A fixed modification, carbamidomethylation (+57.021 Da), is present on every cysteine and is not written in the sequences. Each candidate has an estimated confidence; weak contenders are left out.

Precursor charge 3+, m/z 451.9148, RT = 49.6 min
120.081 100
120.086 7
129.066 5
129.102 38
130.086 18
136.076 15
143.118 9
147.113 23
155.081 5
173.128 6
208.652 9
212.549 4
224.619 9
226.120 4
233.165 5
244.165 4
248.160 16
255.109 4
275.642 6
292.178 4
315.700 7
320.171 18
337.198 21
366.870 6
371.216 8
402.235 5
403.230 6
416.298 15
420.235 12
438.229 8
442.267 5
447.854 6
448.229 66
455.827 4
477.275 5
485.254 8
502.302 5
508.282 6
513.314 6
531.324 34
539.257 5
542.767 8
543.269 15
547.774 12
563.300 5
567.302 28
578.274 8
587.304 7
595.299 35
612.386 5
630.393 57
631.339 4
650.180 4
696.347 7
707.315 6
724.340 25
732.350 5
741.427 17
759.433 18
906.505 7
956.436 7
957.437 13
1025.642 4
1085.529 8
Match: RYQFEVDRIK
Confidence in the match: confident, 99%
Other contenders: none
Molecular formula: C61H96N18O17
Backbone bonds with an ion: 8 of 9
From protein: Kinesin-like protein (LOC113504608, A0A7E5WR31)
Location: 899-908
Species: Trichoplusia ni
Order taken from the database: R1-Y2
Identified fragments: [(120.08, "imm(F)"), (129.10, "y1-H2O"), (130.09, "y1-NH3"), (136.08, "imm(Y)"), (147.11, "y1"), (208.65, "y3++"), (224.62, "b3++"), (292.18, "a2"), (315.70, "y5++"), (320.17, "b2"), (371.22, "y6-H2O++"), (416.30, "y3"), (420.24, "a3"), (448.23, "b3"), (513.31, "y4-H2O"), (531.32, "y4"), (539.26, "b8-NH3++"), (547.77, "b8++"), (567.30, "a4"), (578.27, "b4-NH3"), (595.30, "b4"), (612.39, "y5-H2O"), (630.39, "y5"), (696.35, "a5"), (707.32, "b5-NH3"), (724.34, "b5"), (741.43, "y6-H2O"), (759.43, "y6"), (906.51, "y7")]

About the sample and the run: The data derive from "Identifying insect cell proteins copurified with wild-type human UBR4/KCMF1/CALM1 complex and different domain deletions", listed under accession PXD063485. Material from Trichoplusia ni was analysed. Sample conditions: strain: High Five cells; material: purified recombinant human UBR4/KCMF1/CALM1 complex with copurified insect proteins; extract: HisTrap affinity and size-exclusion purification. The peptides come from proteins digested with trypsin. The mass spectrometer used was Orbitrap Exploris 480, with HCD as the fragmentation method.